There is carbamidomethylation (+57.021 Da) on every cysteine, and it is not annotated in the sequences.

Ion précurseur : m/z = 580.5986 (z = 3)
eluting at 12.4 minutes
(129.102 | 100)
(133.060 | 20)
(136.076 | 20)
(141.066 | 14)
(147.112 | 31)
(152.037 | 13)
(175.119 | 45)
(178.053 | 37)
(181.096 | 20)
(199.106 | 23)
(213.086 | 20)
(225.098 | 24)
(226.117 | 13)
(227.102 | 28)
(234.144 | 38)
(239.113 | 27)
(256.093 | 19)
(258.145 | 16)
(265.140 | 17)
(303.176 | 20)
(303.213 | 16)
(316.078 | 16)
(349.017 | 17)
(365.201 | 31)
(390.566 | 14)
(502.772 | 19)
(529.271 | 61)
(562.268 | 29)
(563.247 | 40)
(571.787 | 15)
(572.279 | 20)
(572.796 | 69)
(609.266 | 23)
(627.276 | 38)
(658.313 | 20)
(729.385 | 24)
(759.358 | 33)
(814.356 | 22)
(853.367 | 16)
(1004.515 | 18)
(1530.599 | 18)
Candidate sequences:
1. SHATTEPEQTEPEQR 0.99
Mods: none
Elemental formula: C70H110N22O30
Monoisotopic mass: 1738.7758 Da
Error: -1.1 ppm
Bond coverage: 8 of 14
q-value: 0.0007
Neutral mass: 1738.774 Da
Identified fragments:
- y1, 175.12
- y2, 303.18
- y4, 529.27
- y4++, 265.14
- y5, 658.31
- y6, 759.36
- b2, 225.10
- b6, 627.28
- b8, 853.37
- b6-H2O, 609.27

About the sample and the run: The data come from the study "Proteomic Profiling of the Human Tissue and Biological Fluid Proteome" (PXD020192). The sample is from Homo sapiens. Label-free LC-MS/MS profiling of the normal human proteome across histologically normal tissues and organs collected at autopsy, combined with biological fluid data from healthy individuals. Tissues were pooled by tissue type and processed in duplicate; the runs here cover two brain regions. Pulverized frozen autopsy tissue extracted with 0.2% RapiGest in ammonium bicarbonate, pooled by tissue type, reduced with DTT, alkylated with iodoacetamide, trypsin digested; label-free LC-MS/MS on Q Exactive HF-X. Recorded for this sample: material: frontal cortex; clinical group: normal. Protease for the digest: trypsin. MS/MS fragmentation: HCD.